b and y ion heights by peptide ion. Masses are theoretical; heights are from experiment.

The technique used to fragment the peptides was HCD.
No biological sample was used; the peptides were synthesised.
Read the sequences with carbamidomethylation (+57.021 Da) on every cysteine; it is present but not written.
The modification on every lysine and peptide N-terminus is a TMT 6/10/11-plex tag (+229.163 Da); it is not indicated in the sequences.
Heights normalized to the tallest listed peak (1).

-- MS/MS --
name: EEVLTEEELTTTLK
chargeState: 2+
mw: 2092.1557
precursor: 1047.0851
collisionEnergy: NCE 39
# Peak m/z, Int., annotation
359.21, 0.45, b1
376.28, 0.71, y1
488.26, 1.00, b2
489.36, 0.28, y2
587.32, 0.59, b3
590.41, 0.20, y3
691.46, 0.16, y4
700.41, 0.35, b4
792.50, 0.16, y5
801.46, 0.15, b5
905.59, 0.08, y6
930.50, 0.12, b6
1034.63, 0.06, y7
1059.54, 0.12, b7
1163.67, 0.05, y8
1188.58, 0.19, b8
1292.71, 0.04, y9
1301.67, 0.07, b9
1393.76, 0.06, y10
1402.72, 0.02, b10
1506.85, 0.03, y11

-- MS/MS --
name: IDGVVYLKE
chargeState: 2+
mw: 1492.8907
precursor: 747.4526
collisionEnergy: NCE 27
# Peak m/z, Int., annotation
343.25, 0.40, b1
458.28, 1.00, b2
505.32, 0.21, y2
515.30, 0.07, b3
614.37, 0.37, b4
618.40, 0.19, y3
673.93, 0.94, b8++
713.44, 0.32, b5
781.47, 0.37, y4
876.50, 0.07, b6
880.53, 0.27, y5
979.60, 0.08, y6
989.59, 0.09, b7
1036.62, 0.61, y7
1151.65, 0.33, y8

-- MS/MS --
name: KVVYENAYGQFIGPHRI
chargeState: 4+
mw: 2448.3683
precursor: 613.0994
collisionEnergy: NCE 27
# Peak m/z, Int., annotation
261.66, 0.06, y4++
290.17, 0.18, y5++
346.71, 0.12, y6++
420.25, 0.12, y7++
512.79, 0.06, y9++
522.31, 0.29, y4
539.34, 0.12, b5++
579.34, 0.88, y5
596.36, 0.29, b6++
631.88, 1.00, b7++
692.42, 0.35, y6
713.41, 0.41, b8++
741.92, 0.35, b9++
805.95, 0.76, b10++
839.49, 0.18, y7
879.48, 0.41, b11++
1024.57, 0.12, y9

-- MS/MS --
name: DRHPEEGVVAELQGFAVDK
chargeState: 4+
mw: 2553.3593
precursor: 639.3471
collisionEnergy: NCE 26
# Peak m/z, Int., annotation
295.69, 0.03, y3++
331.21, 0.02, y4++
376.28, 0.24, y1
404.74, 0.02, y5++
440.57, 0.02, b10+++
483.58, 0.08, b11+++
491.30, 0.68, y2
497.28, 0.03, y7++
521.28, 0.09, b12+++
563.96, 0.14, b13+++
575.30, 0.07, b8++
582.97, 0.53, b14+++
590.37, 0.55, y3
618.35, 0.04, y9++
624.83, 0.26, b9++
631.99, 0.05, b15+++
638.36, 0.04, b3
655.67, 0.04, b16+++
660.35, 0.17, b10++
661.41, 0.41, y4
724.87, 1.00, b11++
781.41, 0.44, b12++
808.48, 0.08, y5
845.44, 0.31, b13++
865.50, 0.18, y6
873.95, 0.78, b14++
947.49, 0.09, b15++
983.01, 0.14, b16++
993.56, 0.03, y7

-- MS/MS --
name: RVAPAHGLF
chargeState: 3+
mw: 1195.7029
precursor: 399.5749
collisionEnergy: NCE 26
# Peak m/z, Int., annotation
166.09, 0.12, y1
279.17, 0.03, y2
362.74, 0.19, b5++
431.27, 0.22, b6++
459.78, 1.00, b7++
516.32, 0.12, b8++
556.38, 0.01, b3
724.47, 0.06, b5

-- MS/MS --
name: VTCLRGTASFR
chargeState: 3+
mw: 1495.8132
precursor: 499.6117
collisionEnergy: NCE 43
# Peak m/z, Int., annotation
175.12, 1.00, y1
322.19, 0.07, y2
329.24, 0.25, b1
397.72, 0.02, y7++
409.22, 0.10, y3
430.29, 0.31, b2
454.26, 0.06, y8++
458.77, 0.02, b6++
480.26, 0.19, y4
509.29, 0.13, b7++
534.27, 0.05, y9++
544.81, 0.19, b8++
581.30, 0.09, y5
584.80, 0.13, y10++
588.32, 0.25, b9++
590.32, 0.36, b3
638.33, 0.52, y6
661.86, 0.08, b10++
703.40, 0.06, b4

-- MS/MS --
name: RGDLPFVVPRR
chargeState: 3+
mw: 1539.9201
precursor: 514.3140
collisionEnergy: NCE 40
# Peak m/z, Int., annotation
175.12, 0.79, y1
214.64, 0.08, y3++
279.66, 1.00, b3++
336.21, 0.11, b4++
384.73, 0.23, b5++
428.27, 0.20, y3
435.77, 0.12, y7++
458.27, 0.25, b6++
492.31, 0.09, y8++
507.80, 0.17, b7++
527.34, 0.09, y4
558.32, 0.20, b3
626.41, 0.08, y5
671.40, 0.07, b4
683.91, 0.08, b10++
773.48, 0.05, y6
870.53, 0.08, y7
915.52, 0.08, b6

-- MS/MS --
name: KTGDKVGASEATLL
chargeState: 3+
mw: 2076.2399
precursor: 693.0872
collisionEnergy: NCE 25
# Peak m/z, Int., annotation
132.10, 0.07, y1
245.19, 0.39, y2
346.23, 0.04, y3
430.77, 0.43, b4++
609.39, 0.04, b5++
658.93, 0.07, b6++
722.96, 0.07, b8++
766.47, 0.11, b9++
831.00, 0.25, b10++
866.51, 0.50, b11++
917.04, 1.00, b12++
973.58, 0.18, b13++